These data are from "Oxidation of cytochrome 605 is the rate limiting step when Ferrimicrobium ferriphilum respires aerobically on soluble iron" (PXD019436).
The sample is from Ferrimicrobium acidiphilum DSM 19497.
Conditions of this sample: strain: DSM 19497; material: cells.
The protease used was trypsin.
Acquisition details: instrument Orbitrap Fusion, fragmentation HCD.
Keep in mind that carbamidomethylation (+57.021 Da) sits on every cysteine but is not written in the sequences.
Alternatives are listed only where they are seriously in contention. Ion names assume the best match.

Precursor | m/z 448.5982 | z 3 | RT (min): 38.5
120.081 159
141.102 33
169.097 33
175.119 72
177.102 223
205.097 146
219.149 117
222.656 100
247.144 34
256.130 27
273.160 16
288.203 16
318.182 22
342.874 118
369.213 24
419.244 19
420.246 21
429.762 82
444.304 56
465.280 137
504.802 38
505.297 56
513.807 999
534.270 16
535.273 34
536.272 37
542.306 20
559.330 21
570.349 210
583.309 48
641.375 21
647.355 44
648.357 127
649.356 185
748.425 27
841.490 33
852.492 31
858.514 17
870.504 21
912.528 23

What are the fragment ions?
175.119: y1, 444.304: y3, 222.656: y3²⁺, 559.330: y4, 858.514: y7, 429.762: y7²⁺, 465.280: y8²⁺, 513.807: y9²⁺, 342.874: y9³⁺, 570.349: y10²⁺, 205.097: b2, 318.182: b3, 542.306: y4-NH3, 641.375: y5-NH3, 841.490: y7-NH3, 912.528: y8-NH3, 504.802: y9-H2O²⁺, 505.297: y9-NH3²⁺, 177.102: a2, 141.102: internal PA-CO, 169.097: internal PA, 256.130: internal PAS, 369.213: internal LPAS, 583.309: internal PASLVD, 120.081: F immonium

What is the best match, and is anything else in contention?
GFLPASLVDLRR (99%)